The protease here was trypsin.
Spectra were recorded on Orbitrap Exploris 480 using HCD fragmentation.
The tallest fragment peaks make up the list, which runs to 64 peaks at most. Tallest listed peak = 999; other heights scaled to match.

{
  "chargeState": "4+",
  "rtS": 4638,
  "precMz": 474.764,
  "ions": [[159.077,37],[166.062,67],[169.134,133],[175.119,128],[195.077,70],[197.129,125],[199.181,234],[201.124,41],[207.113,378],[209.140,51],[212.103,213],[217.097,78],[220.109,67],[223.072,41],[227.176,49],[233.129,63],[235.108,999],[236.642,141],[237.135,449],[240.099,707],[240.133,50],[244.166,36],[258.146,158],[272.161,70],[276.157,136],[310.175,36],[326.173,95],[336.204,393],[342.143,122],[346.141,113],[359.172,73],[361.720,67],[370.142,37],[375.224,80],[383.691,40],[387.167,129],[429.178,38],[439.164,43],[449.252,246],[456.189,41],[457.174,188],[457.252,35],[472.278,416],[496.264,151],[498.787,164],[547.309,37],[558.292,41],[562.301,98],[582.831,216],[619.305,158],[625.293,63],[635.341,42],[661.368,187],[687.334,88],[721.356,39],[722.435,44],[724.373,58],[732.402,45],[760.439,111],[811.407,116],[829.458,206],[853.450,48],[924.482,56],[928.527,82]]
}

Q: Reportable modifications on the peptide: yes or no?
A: The answer is no.

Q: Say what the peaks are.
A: [(276.157, "y2+"), (375.224, "y3+"), (472.278, "y4+"), (236.642, "y4++"), (635.341, "y5+"), (237.135, "b2+"), (336.204, "b3+"), (661.368, "b6+"), (760.439, "b7+"), (449.252, "b8++"), (498.787, "b9++"), (547.309, "b10++"), (582.831, "b11++"), (258.146, "y2-H2O+"), (209.140, "a2+"), (326.173, "int. PVE"), (562.301, "int. PVEVH")]

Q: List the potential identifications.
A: VHVPVEVHVPAPYPVEK - 0.99

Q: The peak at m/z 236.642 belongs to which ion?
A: Ion: y4++. m/z: 236.642. Corresponds to the last 4 residues (PVEK), charge 2+.

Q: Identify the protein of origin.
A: Putative cuticle protein (BmorCPG12, C0H6D9), residues 176 to 192.

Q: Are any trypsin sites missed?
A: None were missed.

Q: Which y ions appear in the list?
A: y2, y3, y4 and y5.